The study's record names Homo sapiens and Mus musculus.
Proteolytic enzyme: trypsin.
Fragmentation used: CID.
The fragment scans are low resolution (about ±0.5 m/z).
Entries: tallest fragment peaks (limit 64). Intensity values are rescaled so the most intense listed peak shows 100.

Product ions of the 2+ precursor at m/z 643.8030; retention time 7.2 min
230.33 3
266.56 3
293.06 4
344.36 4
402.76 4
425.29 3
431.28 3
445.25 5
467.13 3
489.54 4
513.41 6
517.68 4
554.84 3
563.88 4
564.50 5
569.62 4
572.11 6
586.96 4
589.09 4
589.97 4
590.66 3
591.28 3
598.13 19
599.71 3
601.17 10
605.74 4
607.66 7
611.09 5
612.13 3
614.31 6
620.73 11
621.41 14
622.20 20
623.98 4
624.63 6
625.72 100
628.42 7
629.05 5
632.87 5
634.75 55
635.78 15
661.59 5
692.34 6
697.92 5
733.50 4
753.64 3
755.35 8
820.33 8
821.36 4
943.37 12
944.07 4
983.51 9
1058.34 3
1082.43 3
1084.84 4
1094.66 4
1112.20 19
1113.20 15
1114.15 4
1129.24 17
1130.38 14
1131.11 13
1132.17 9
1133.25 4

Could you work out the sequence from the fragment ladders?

Neutral mass 1285.591 Da (precursor m/z 643.8030, 2+).

y ions in order from the C-terminus, measured from water plus a proton (19.018):
y 467.13: +448.11 = an open gap
y 755.35: +288.22 = maybe C(+57.02) + Q; order not shown
y 943.37: +188.02 = maybe G + M, or S + T; order not shown
Spacing between the final y ion and MH+: 343.23 = N with the terminal +229.16

In the b series, reading runs from the N-terminus and begins at a proton (1.007):
b2 431.28: +430.27 = maybe N + S, after taking off the terminal +229.16; order not shown
b4 692.34: +261.06 = maybe C(+57.02) + T, or F + N, or M(+15.99) + N; order not shown
b5 820.33: +127.99 = Q
b6 983.51: +163.18 = Y
Mass difference, last b ion to MH+ minus H2O: 285.08 = maybe E + R, or V + W; order not shown

b 431.28 plus y 943.37 differs from the neutral mass plus two protons by 87.04 = S
b 431.28 plus y 755.35 differs from the neutral mass plus two protons by 100.98 = T
b 692.34 plus y 755.35 differs from the neutral mass plus two protons by 160.08 = C(+57.02)

These steps get as far as (+229.16)-NSTC(+57.02)QY<285.08>, leaving the gaps open.

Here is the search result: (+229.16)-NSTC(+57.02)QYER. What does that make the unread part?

The gap of 285.08 is ER, calculated 285.144.
Peptide mass: 1285.592 Da (calculated).

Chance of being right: 98%
Identified fragments:
mz,ion
634.75,prec-H2O++
943.37,y7
983.51,b6
820.33,b5
755.35,y5
692.34,b4
821.36,b5 13C
467.13,y3
431.28,b2